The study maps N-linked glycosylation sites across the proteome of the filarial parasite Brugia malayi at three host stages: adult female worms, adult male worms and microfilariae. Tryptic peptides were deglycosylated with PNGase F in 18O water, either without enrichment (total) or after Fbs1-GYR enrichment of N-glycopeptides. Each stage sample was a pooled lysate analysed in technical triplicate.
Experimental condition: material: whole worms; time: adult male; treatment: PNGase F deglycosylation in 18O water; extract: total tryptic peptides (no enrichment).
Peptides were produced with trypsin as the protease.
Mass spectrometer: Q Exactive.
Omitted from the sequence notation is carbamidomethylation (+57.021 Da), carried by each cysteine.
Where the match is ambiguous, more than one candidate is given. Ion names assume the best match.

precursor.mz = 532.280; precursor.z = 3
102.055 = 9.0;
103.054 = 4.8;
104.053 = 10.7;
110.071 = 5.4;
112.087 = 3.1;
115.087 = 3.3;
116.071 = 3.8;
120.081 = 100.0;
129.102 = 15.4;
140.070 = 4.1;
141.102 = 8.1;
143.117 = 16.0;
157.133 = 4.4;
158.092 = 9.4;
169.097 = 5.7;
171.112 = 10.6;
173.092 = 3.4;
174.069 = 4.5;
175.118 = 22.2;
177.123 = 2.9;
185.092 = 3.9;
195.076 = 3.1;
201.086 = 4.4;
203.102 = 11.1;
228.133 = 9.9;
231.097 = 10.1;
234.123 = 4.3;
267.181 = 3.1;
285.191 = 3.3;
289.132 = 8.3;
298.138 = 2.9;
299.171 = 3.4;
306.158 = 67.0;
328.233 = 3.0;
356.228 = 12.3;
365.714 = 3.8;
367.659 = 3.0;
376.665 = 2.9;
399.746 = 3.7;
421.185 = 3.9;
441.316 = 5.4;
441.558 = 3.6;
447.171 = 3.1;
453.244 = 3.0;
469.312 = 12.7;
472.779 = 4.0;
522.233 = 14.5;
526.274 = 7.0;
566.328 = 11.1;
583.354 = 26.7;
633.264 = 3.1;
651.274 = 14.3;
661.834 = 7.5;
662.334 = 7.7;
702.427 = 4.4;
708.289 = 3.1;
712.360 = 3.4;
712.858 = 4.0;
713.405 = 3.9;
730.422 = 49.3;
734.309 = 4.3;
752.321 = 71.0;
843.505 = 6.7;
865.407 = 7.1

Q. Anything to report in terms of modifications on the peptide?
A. No, none to report.

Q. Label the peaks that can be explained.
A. 102.055 -> immonium E | 104.053 -> immonium M | 112.087 -> immonium R-NH3 | 120.081 -> immonium F | 143.117 -> VA-CO internal | 158.092 -> y(1)-NH3+ | 169.097 -> b(2)-NH3+ | 171.112 -> VA internal | 175.118 -> y(1)+ | 203.102 -> TE-CO internal | 228.133 -> IN internal | 231.097 -> TE internal | 267.181 -> b(3)-H2O+ | 285.191 -> b(3)+ | 289.132 -> y(2)-NH3+ | 299.171 -> AIN internal | 306.158 -> y(2)+ | 328.233 -> a(4)+ | 356.228 -> b(4)+ | 365.714 -> b(7)++ | 367.659 -> y(6)-H2O++ | 376.665 -> y(6)++ | 421.185 -> y(3)+ | 441.316 -> a(5)+ | 447.171 -> TETD internal | 469.312 -> b(5)+ | 472.779 -> b(9)++ | 522.233 -> y(4)+ | 526.274 -> parent-H2O+++ | 566.328 -> b(6)-NH3+ | 583.354 -> b(6)+ | 633.264 -> y(5)-H2O+ | 651.274 -> y(5)+ | 702.427 -> a(7)+ | 730.422 -> b(7)+ | 734.309 -> y(6)-H2O+ | 752.321 -> y(6)+ | 843.505 -> b(8)+ | 865.407 -> y(7)+

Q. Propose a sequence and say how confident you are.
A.
#1 KGVAINFITETDMR, probability 99%

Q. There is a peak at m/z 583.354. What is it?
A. At m/z 583.354 the ion is b(6)+, which denotes the first 6 residues (KGVAIN), charge 1+.

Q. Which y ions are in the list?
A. y1, y2, y3, y4, y5, y6 and y7.